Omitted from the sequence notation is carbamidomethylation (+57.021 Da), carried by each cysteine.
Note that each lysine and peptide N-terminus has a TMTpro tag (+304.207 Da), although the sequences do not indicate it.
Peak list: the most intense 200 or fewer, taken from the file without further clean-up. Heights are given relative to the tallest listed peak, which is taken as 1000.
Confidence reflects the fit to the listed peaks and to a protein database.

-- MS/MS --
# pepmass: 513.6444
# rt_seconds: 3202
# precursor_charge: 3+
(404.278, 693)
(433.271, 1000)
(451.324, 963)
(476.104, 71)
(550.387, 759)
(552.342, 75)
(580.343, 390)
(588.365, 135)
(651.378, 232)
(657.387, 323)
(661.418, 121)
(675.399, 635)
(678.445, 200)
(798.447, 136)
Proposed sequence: VPSSWQVK
Posterior probability: 99%
Not ruled out: n/a
Modified residues: only the fixed ones
Precursor mass error: +0.0 ppm
Explained intensity: 67%
Protein: Schlafen family member 5 (SLFN5, Q08AF3)
Location: 309-316
Organism: Homo sapiens
Order not fixed by the main ion series: P2-S3
Fragment assignments: y1 451.324 | y2 550.387 | y3 678.445 | b1 404.278 | b3 588.365 | b4 675.399 | y3-NH3 661.418 | b4-H2O 657.387

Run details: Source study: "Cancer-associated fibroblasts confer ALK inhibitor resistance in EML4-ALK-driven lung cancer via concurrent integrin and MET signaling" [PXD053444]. Species sampled: Homo sapiens. Conditions of this sample: run type: fraction series; extract: whole proteome (no phospho-enrichment); tmt channels: vehicle (DMSO) or ALK inhibitor (AL1), monoculture or coculture with fibroblasts, 4 replicates each; fraction: 23. Protease: trypsin. Mass spectrometer: Q Exactive.